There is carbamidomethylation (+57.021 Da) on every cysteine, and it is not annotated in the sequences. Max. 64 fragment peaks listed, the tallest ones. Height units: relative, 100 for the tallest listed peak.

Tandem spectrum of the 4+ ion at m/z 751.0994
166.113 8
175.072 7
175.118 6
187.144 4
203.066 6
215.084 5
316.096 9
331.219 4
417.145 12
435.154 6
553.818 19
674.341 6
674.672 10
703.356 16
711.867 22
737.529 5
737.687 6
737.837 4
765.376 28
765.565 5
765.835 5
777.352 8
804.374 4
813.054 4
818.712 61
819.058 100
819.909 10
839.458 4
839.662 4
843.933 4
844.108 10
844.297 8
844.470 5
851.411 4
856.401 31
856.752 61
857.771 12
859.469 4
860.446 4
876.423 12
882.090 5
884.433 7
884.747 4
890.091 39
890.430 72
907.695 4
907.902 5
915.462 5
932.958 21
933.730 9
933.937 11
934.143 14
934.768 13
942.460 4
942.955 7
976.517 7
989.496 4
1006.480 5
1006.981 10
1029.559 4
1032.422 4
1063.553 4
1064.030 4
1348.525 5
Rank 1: DSMTLCWSRPETDGGSDISGYIIERR - 0.99
Modified residues: only the fixed ones; Chemical formula: C125H197N37O45S2; Theoretical neutral mass: 3000.3706 Da; Error: -0.7 ppm; Explained intensity: 50%; Bond coverage: 14 of 25; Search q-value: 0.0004; Source protein: Titin (Ttn, A2ASS6); Position in protein: 27786-27811; Organism: Mus musculus; Precursor neutral mass: 3000.368 Da
Ions assigned:
890.43  y23+++ 13C
818.71  y21+++
890.09  y23+++
856.40  y22+++
765.38  y20+++
711.87  y13++
932.96  y17++
553.82  y9++
703.36  y19+++
417.15  b4-H2O
819.91  y15++
674.67  y18+++ 13C
316.10  b3-H2O
166.11  y2++
976.52  y8-NH3
175.07  a2
884.43  y16++
203.07  b2
435.15  b4
674.34  y18+++
175.12  y1
331.22  y2

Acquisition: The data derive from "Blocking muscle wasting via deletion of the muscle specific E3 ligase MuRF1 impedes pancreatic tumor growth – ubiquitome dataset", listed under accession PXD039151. The sample is from Mus musculus. The peptides result from digestion with trypsin. MS/MS on Orbitrap Fusion Lumos, fragmentation by HCD.